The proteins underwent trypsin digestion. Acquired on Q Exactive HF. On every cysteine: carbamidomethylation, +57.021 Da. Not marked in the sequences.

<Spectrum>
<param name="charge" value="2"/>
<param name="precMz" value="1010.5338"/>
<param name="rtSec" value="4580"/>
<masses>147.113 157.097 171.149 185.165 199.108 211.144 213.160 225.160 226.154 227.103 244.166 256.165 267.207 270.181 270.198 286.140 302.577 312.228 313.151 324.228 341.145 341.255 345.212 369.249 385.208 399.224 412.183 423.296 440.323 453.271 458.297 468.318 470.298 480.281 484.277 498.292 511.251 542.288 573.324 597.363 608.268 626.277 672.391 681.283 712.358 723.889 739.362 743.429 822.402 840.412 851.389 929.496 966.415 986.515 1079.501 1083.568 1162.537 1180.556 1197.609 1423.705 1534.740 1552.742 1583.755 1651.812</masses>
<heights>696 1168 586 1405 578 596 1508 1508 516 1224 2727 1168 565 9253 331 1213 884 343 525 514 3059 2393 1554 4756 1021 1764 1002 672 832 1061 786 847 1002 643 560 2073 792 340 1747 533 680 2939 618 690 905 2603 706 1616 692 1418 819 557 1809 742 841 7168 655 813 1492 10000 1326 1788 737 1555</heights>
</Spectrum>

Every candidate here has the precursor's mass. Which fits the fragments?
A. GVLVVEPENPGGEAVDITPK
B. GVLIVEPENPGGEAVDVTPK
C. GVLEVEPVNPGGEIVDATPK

A
Matched ions (b and y): 21 for A, 5 for B and 13 for C.

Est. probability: 0.99
Matched peaks: 1423.705 y14; 270.181 b3; 1083.568 y11; 369.249 b4; 341.145 int PEN; 244.166 y2; 341.255 a4; 1552.742 y15; 399.224 int AVDI; 573.324 y5; 743.429 y7; 1651.812 y16; 345.212 y3; 213.160 int VL; 1197.609 y12; 185.165 int VL-CO; 1534.740 y15-H2O; 227.103 int EP; 286.140 int AVD; 157.097 b2; 412.183 int PGGEA; 712.358 y14++; 468.318 b5; 440.323 a5; 511.251 int PGGEAV; 458.297 y4; 986.515 y10; 147.113 y1; 672.391 y6; 199.108 int TP; 929.496 y9; 597.363 b6; 226.154 y2-H2O; 312.228 int VLV; 542.288 y11++